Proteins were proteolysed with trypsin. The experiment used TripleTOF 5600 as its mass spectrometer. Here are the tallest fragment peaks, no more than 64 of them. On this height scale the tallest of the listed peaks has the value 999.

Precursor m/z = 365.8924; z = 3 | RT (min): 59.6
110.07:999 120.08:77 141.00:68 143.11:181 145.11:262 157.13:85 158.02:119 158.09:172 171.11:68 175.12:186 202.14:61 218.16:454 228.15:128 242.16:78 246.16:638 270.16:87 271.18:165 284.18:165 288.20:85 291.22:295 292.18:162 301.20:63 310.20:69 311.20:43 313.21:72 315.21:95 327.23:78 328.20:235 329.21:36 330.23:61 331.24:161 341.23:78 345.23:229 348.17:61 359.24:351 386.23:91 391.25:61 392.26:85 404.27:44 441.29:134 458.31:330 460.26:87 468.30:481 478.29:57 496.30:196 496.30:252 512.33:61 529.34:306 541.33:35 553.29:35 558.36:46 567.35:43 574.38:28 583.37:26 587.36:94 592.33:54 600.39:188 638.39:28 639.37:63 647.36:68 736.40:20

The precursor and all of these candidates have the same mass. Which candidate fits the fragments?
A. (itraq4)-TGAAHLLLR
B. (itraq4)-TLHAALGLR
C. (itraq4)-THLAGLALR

It is B, (itraq4)-TLHAALGLR. Match counts for b and y ions: 2 for A, 9 for B and 7 for C.

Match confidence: 0.99
Fragment ions: 110.07: imm H, 145.11: cleaved tag, 158.09: y1-NH3, 171.11: int(LG), 218.16: a1, 246.16: b1, 271.18: y2-NH3, 284.18: y8^3, 288.20: y2, 292.18: y6-NH3^2, 328.20: y3-NH3, 331.24: a2, 341.23: b2-H2O, 345.23: y3, 359.24: b2, 441.29: y4-NH3, 458.31: y4, 468.30: a3, 478.29: b3-H2O, 496.30: b3, 512.33: y5-NH3, 529.34: y5, 567.35: b4, 583.37: y6-NH3, 600.39: y6